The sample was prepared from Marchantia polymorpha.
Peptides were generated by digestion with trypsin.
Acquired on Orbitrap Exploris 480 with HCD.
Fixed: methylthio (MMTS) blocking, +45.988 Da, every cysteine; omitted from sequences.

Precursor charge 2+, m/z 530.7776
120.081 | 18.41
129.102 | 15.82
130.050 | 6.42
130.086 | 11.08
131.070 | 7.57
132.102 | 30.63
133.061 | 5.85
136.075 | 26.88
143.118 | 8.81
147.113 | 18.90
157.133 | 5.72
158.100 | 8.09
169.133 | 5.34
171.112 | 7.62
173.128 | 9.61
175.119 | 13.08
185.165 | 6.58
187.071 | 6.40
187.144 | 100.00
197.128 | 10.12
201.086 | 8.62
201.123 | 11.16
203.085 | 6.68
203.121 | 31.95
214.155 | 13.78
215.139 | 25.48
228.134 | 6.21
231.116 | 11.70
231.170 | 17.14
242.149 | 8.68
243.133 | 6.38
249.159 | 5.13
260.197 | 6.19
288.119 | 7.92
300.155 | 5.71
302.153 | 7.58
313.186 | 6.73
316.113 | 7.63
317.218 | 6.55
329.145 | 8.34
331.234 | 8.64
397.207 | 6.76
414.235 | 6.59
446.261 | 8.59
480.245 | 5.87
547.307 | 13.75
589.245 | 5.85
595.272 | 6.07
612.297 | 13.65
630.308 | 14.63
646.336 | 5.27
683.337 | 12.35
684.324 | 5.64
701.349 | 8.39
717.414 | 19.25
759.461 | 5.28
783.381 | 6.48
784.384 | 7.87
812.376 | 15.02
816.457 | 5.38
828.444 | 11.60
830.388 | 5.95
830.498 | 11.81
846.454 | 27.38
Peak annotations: y1 = 132.102, y2 = 231.170, b2 = 242.149, b3 = 313.186, b4 = 414.235, b6 = 630.308, b7 = 701.349, b8 = 830.388, b4-NH3 = 397.207, b6-H2O = 612.297, b7-H2O = 683.337, b7-NH3 = 684.324, b8-H2O = 812.376, a2 = 214.155, internal-TDA = 288.119, internal-AEV = 300.155, internal-DAE = 316.113
Ranked matches: {"QIATTDAEVL": 0.99}
Modified residues: none
Formula: C45H77N11O18
Monoisotopic mass: 1059.5448 Da
Error: -3.9 ppm
Share of listed intensity explained: 24%
Bonds covered: 7 of 9
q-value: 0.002
Protein match: Uncharacterized protein (AXG93_2381s1380, A0A176VQ56)
Protein positions: 699-708
Neutral mass: 1059.541 Da
Termini: one end was not made by the enzyme
Order taken from the database: Q1-I2, T5-D6